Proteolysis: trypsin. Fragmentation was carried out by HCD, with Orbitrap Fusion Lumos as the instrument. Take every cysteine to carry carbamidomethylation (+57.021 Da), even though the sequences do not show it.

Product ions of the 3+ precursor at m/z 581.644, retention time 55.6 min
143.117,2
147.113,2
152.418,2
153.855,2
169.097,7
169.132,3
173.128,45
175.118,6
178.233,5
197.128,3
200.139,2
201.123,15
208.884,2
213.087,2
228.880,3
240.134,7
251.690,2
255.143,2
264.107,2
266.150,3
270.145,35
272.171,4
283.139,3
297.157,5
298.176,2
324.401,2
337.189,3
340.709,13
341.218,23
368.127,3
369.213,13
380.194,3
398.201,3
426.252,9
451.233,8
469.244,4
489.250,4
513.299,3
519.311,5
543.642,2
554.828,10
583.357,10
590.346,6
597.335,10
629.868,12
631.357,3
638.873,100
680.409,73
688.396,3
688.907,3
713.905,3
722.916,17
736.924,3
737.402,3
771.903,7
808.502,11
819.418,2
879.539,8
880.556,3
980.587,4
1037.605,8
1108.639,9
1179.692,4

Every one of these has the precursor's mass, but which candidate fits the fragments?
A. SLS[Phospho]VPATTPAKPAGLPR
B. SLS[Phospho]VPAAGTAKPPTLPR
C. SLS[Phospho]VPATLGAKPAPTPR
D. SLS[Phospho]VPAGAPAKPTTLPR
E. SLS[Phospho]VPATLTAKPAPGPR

Answer B: SLS[Phospho]VPAAGTAKPPTLPR. Ion matches (b and y): 11 for A, 19 for B, 11 for C, 12 for D and 12 for E.

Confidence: 0.99
Explained peaks:
638.873 y13++
680.409 y6
173.128 a2
270.145 b3-H3PO4
722.916 y15-H3PO4++
201.123 b2
369.213 b4-H3PO4
340.709 y6++
629.868 y13-H2O++
808.502 y7
583.357 y5
554.828 y11++
1108.639 y11
1037.605 y10
879.539 y8
169.097 int PA
240.134 int PAA
771.903 y15++
590.346 y12++
175.118 y1
519.311 y10++
297.157 int PAAG
1179.692 y12
272.171 y2
980.587 y9
398.201 int PAAGT
368.127 b3
197.128 int VP
688.396 y14++
169.132 int VP-CO
200.139 int AK
255.143 y2-NH3